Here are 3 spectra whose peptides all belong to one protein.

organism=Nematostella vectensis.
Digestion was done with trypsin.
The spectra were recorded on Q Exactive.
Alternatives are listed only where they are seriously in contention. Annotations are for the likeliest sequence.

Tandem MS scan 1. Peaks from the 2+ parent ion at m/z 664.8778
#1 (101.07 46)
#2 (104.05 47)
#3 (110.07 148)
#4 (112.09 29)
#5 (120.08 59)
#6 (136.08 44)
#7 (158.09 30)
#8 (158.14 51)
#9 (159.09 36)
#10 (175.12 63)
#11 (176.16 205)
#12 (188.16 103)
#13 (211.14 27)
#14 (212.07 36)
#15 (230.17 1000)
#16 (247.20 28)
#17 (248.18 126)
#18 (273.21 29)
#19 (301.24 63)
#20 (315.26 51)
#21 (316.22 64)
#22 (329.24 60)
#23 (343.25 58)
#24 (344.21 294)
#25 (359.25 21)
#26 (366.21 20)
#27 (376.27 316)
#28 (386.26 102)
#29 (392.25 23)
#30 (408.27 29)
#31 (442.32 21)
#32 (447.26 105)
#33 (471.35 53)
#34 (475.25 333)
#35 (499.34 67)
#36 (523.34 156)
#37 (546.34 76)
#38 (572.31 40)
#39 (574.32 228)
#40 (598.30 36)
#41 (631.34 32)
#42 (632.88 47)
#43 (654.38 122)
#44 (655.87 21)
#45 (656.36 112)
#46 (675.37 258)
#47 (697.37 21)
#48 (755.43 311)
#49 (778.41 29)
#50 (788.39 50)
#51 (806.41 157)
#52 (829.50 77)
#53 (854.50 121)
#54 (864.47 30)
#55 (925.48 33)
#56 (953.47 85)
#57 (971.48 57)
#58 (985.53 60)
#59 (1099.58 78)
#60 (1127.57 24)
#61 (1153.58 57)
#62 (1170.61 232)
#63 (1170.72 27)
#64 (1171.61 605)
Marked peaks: 376.27 is y1; 523.34 is y2; 654.38 is y3; 755.43 is y4; 854.50 is y5; 985.53 is y6; 344.21 is b1; 475.25 is b2; 574.32 is b3; 675.37 is b4; 806.41 is b5; 953.47 is b6; 359.25 is y1-NH3; 788.39 is b5-H2O; 316.22 is a1; 447.26 is a2; 778.41 is a5; 925.48 is a6; 655.87 is precursor-H2O²⁺; 656.36 is precursor-NH3²⁺; 104.05 is immonium M; 120.08 is immonium F; 230.17 is whole tag
Peptide call: (+229.16)-NMVTMFK(+229.16), very high, 99%

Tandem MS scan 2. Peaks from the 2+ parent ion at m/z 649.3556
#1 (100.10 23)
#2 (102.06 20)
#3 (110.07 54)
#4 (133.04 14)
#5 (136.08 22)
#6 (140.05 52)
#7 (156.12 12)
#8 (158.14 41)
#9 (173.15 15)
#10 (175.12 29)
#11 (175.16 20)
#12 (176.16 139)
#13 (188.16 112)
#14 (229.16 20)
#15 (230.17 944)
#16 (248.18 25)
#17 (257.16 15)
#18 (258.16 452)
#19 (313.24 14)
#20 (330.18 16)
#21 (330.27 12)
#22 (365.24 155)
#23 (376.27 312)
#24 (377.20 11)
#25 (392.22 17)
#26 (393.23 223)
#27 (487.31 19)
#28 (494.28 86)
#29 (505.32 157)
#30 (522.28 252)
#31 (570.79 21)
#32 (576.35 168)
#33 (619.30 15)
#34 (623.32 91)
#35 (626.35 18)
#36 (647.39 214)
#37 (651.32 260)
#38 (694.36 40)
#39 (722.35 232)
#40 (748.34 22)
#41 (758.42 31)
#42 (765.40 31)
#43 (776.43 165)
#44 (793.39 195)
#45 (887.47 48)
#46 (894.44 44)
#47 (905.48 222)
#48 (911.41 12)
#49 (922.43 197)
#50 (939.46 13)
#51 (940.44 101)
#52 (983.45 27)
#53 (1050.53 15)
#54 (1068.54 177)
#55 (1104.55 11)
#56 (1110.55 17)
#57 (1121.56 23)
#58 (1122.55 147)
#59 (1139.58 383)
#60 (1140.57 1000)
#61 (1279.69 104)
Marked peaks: 376.27 is y1; 505.32 is y2; 576.35 is y3; 647.39 is y4; 776.43 is y5; 905.48 is y6; 393.23 is b1; 522.28 is b2; 651.32 is b3; 722.35 is b4; 793.39 is b5; 922.43 is b6; 487.31 is y2-H2O; 758.42 is y5-H2O; 887.47 is y6-H2O; 365.24 is a1; 494.28 is a2; 623.32 is a3; 694.36 is a4; 765.40 is a5; 894.44 is a6; 102.06 is immonium E; 136.08 is immonium Y; 230.17 is whole tag
Peptide call: (+229.16)-YEEAAEK(+229.16), very high, 99%

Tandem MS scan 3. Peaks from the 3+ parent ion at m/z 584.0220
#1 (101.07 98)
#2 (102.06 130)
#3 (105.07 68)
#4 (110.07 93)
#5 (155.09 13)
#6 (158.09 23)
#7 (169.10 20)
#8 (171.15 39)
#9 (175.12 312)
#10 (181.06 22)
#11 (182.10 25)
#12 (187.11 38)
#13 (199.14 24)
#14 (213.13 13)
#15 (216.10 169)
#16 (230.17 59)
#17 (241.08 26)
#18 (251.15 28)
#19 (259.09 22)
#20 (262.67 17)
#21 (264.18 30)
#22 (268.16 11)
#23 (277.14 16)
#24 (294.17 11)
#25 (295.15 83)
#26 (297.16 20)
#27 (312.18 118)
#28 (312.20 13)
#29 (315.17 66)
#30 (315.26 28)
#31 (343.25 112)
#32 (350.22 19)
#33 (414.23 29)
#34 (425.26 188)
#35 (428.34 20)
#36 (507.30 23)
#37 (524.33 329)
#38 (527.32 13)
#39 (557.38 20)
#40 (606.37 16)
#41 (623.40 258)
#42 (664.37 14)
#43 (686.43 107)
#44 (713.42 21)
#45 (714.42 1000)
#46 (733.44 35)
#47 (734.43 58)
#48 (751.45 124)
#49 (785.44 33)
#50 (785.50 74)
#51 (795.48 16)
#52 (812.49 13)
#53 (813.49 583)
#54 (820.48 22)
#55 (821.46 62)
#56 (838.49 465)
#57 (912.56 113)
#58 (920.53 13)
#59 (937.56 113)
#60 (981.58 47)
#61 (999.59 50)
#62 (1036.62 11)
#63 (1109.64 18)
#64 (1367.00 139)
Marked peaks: 175.12 is y1; 312.18 is y2; 425.26 is y3; 213.13 is y3²⁺; 524.33 is y4; 262.67 is y4²⁺; 623.40 is y5; 312.20 is y5²⁺; 751.45 is y6; 838.49 is y7; 937.56 is y8; 1036.62 is y9; 343.25 is b1; 714.42 is b4; 813.49 is b5; 912.56 is b6; 999.59 is b7; 158.09 is y1-NH3; 294.17 is y2-H2O; 295.15 is y2-NH3; 507.30 is y4-NH3; 606.37 is y5-NH3; 734.43 is y6-NH3; 820.48 is y7-H2O; 821.46 is y7-NH3; 920.53 is y8-NH3; 795.48 is b5-H2O; 981.58 is b7-H2O; 1109.64 is b8-H2O; 315.26 is a1; 428.34 is a2; 557.38 is a3; 686.43 is a4; 785.50 is a5; 169.10 is internal-VS-H2O; 171.15 is internal-VV-CO; 187.11 is internal-VS; 199.14 is internal-VV; 216.10 is internal-SQ; 241.08 is internal-EE-H2O; 251.15 is internal-LH; 259.09 is internal-EE; 297.16 is internal-VSQ-H2O; 315.17 is internal-VSQ; 350.22 is internal-VLH; 414.23 is internal-VVSQ; 101.07 is immonium Q; 102.06 is immonium E; 110.07 is immonium H; 230.17 is whole tag
Peptide call: (+229.16)-LIEEVVSQVVLHR, very high, 99%

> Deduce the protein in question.
Uncharacterized protein (NEMVEDRAFT_v1g171940, A7SLQ1).

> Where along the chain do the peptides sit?
LIEEVVSQVVLHR (323-335), YEEAAEK (364-370), NMVTMFK (836-842).

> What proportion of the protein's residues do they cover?
The covered part amounts to 27 of 1027 residues (3%).